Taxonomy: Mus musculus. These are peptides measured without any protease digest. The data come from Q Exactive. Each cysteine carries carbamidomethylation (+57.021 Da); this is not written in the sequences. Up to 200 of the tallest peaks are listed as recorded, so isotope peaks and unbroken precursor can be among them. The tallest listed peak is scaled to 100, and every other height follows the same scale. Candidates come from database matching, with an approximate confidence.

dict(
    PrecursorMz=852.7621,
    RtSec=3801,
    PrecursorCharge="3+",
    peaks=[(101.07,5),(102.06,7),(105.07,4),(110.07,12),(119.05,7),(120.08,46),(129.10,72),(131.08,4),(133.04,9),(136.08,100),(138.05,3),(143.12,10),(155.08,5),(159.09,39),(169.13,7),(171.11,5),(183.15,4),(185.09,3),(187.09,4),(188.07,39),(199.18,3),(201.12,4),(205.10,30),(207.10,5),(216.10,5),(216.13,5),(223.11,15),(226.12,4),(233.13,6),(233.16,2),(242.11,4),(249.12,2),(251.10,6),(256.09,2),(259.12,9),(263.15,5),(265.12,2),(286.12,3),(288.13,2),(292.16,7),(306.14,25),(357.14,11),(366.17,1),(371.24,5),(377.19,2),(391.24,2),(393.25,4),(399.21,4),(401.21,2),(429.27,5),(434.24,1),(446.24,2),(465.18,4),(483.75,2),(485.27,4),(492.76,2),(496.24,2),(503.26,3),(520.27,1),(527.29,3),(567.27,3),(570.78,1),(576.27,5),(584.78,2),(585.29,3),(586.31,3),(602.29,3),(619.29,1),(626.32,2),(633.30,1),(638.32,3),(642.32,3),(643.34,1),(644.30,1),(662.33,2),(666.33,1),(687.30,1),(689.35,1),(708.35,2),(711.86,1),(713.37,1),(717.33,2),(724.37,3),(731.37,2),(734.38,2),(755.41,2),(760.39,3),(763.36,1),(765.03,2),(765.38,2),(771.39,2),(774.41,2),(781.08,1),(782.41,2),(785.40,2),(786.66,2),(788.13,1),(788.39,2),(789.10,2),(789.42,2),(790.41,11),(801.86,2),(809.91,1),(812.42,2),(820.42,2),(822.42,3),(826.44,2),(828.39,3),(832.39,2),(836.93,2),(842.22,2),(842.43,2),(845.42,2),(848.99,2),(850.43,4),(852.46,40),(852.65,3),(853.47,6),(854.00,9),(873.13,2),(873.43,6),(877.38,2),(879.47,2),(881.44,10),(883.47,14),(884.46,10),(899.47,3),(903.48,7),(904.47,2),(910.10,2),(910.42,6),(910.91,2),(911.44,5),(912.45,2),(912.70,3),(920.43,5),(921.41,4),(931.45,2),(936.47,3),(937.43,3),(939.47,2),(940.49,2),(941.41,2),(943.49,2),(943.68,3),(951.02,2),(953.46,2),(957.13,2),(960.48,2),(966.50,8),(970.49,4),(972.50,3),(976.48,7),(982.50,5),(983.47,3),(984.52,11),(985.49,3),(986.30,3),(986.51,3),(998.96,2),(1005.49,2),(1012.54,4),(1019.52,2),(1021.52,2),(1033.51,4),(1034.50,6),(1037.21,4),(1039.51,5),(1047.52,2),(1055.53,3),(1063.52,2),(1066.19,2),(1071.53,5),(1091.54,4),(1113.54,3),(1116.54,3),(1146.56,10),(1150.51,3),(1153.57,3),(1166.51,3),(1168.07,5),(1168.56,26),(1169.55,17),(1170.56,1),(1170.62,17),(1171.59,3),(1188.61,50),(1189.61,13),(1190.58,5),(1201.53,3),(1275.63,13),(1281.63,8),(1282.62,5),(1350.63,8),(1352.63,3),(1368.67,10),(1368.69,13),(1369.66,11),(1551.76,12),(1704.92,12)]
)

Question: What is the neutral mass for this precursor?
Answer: Computed: 2555.264 Da. Method: (m/z − 1.00728) × 3.

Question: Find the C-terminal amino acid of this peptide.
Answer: W, that is, tryptophan.

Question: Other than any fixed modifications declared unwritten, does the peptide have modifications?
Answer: No, there is none to report.

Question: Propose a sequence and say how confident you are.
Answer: YKVTNGAFTGEISPGMIKDLGATW
Certainty: firm, 99%

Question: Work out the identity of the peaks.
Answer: 136.08 immonium Y, 1188.61 y11, 120.08 immonium F, 159.09 immonium W, 205.10 y1, 1168.56 b11, 306.14 y2, 1170.62 y11-H2O, 1189.61 y11 isotope, 1368.69 b13, 1275.63 y12, 790.41 y7, 881.44 b8, 143.12 int LG-CO, 1281.63 b12, 903.48 y8, 292.16 b2, 102.06 immonium E, 171.11 int LG, 576.27 b11-NH3 2+, 1039.51 b10, 216.10 int TN, 1168.07 b23-NH3 2+, 1282.62 b12 isotope, 155.08 int PG, 982.50 b9, 399.21 int PGMI, 201.12 int VT, 1091.54 y10, 242.11 int SPG, 187.09 y1-H2O, 1171.59 y11-NH3, 286.12 int PGM, 642.32 int PGMIKD, 185.09 int SP, 638.32 y12 2+, 724.37 b14-H2O 2+, 734.38 b7, 391.24 b3, 584.78 b11 2+, 1005.49 b19 2+, 1021.52 b10-H2O, 939.47 b18-NH3 2+, 249.12 int FT, 377.19 y3, 288.13 y2-H2O, 644.30 y6-H2O, 520.27 b10 2+

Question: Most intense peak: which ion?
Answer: The peak at m/z 136.08 is the ion immonium Y, which here means the immonium ion of tyrosine.